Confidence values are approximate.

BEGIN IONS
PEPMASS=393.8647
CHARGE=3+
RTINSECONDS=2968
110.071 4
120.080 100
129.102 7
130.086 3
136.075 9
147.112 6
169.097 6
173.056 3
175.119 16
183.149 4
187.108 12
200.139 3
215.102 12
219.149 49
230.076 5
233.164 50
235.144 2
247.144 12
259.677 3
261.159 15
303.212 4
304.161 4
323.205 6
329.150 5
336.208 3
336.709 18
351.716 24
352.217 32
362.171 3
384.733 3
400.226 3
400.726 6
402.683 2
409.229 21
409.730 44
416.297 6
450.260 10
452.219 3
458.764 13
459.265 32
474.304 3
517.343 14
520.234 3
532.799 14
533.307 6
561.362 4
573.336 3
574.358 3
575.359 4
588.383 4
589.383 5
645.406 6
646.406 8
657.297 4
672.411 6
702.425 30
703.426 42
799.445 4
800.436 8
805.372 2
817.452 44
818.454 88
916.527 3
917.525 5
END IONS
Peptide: LYVFHTDER - 0.99
PTMs: none
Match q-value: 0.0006
Residues the ladder does not order: L1-Y2, T6-D7
Fragment annotation:
- imm(H), 110.07
- imm(F), 120.08
- imm(Y), 136.08
- y1, 175.12
- y2, 304.16
- y5 2+, 329.15
- y6 2+, 402.68
- y7 2+, 452.22
- y4, 520.23
- y5, 657.30
Probably co-isolated: IFVDGGATLKR, charge 3, m/z 392.90; its peaks: b2 261.16, y2 303.21, y3 416.30, y4 517.34, y5 588.38, y6 645.41, y7 702.43, y8 817.45

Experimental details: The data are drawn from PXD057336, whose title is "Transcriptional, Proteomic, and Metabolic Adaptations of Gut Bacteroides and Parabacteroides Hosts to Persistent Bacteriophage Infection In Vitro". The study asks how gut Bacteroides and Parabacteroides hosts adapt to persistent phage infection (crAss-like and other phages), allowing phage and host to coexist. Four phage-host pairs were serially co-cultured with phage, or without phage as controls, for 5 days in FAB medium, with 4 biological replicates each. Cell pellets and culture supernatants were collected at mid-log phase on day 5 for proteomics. The peptides result from digestion with trypsin. Instrument: Orbitrap Exploris 480, HCD.